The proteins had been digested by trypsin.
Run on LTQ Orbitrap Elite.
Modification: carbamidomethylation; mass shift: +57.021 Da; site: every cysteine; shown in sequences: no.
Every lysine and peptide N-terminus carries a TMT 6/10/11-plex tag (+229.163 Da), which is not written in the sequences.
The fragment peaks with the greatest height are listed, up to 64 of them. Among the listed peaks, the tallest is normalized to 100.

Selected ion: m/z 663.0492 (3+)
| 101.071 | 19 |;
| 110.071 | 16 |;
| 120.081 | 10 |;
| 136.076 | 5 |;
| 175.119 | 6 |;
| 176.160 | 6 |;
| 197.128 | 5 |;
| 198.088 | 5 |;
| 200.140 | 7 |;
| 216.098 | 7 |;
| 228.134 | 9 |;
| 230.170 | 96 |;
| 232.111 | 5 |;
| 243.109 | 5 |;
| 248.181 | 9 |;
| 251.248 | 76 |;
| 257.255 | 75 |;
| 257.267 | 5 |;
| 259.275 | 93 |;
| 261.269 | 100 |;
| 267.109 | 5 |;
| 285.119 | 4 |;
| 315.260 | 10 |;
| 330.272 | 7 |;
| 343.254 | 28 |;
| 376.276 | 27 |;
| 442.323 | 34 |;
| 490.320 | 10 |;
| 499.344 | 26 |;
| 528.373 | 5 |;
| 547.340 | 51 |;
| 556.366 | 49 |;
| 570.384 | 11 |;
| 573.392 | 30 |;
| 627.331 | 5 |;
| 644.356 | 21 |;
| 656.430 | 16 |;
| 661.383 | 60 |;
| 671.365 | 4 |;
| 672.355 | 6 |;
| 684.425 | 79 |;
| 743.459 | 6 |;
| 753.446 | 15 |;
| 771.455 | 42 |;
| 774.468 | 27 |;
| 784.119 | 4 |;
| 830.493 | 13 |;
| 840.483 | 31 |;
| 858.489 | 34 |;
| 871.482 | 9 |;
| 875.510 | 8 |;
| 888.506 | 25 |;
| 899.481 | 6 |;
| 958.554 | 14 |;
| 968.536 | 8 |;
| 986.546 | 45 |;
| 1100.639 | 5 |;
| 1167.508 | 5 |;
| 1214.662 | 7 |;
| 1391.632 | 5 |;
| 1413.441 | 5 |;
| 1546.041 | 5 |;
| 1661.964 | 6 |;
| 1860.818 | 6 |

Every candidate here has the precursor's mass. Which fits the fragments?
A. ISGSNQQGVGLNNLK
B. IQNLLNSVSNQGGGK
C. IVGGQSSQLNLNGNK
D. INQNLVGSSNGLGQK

Candidate C: IVGGQSSQLNLNGNK. Ion matches (b and y): 2 for A, 4 for B, 14 for C and 2 for D.

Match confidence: 0.99
Peaks accounted for:
imm(Q)	101.071
internal-QS-H2O	198.088
internal-LN-CO	200.140
internal-QS	216.098
internal-LN	228.134
cleaved tag	230.170
internal-GGQ	243.109
a1	315.260
b1	343.254
y1	376.276
b2	442.323
y2	490.320
b3	499.344
a4	528.373
y3	547.340
b4	556.366
y4-NH3	644.356
a5	656.430
y4	661.383
b5	684.425
a6	743.459
b6-H2O	753.446
b6	771.455
y5	774.468
a7	830.493
b7-H2O	840.483
b7	858.489
y6-NH3	871.482
y6	888.506
a8	958.554
b8-H2O	968.536
b8	986.546